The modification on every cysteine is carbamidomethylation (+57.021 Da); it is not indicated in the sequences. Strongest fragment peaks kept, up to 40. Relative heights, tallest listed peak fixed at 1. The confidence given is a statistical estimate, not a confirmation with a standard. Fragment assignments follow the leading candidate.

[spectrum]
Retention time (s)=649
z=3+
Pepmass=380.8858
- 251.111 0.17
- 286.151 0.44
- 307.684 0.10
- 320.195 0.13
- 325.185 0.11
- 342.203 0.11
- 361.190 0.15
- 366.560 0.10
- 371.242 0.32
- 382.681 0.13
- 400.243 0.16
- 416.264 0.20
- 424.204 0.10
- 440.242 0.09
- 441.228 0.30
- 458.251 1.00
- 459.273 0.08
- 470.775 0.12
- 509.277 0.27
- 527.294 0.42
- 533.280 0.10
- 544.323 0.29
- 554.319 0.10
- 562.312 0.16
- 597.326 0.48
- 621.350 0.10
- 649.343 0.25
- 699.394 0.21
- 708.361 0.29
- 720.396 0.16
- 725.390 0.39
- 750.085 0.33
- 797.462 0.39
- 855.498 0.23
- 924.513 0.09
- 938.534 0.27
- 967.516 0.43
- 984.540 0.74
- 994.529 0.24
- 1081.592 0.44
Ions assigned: y(3) +PWR at 458.251, y(4)^2 +R at 307.684, y(6) +IQ at 855.498, y(7) +E at 984.540, b(2) +RE at 286.151, b(4) +IQ at 527.294, b(5)^2 +R at 342.203, y(3)-H2O at 440.242, y(3)-NH3 at 441.228, y(4)-NH3 at 597.326, y(5)-NH3 at 725.390, y(7)-NH3 at 967.516, b(4)-H2O at 509.277, a(3) at 371.242
Putative IDs:
- REIQRPWR (confidence 0.95)
Formula: C50H81N19O12 | Mass error: +3.8 ppm | Intensity explained: 52% | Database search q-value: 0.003 | Neutral mass: 1139.636 Da

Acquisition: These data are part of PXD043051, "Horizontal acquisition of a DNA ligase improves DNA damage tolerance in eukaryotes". Derived from Adineta vaga. Recorded for this sample: material: whole animal soluble protein extract. Cleaved with trypsin. Spectra from timsTOF Pro.